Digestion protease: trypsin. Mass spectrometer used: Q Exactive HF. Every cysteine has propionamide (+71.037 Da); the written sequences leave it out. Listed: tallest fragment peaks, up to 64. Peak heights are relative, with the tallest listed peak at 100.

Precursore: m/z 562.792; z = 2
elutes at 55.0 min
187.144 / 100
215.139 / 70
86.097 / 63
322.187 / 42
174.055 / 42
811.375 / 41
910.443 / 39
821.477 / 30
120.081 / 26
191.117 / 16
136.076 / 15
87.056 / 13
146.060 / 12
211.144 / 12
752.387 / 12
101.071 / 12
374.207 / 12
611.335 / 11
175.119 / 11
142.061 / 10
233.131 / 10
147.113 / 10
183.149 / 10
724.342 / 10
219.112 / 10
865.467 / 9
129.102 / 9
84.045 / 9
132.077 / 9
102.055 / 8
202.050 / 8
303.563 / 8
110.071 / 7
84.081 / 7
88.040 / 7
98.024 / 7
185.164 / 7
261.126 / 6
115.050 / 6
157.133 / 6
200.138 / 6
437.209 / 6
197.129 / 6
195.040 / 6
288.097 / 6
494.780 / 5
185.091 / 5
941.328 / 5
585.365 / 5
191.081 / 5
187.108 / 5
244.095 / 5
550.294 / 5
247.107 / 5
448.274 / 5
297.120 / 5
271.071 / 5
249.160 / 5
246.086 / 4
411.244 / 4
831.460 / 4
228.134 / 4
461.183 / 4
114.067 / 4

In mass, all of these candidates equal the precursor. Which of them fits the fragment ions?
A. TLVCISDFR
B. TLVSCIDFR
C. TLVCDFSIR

Candidate B. Matches (b and y ions) = 6 for A, 8 for B and 4 for C.

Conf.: almost certain
Explained peaks:
imm. L/I: 86.097
imm. D: 88.040
imm. F: 120.081
y1: 175.119
internal-VS: 187.108
a2: 187.144
b2-H2O: 197.129
b2: 215.139
y2: 322.187
y3: 437.209
y4: 550.294
y5: 724.342
y6: 811.375
y7: 910.443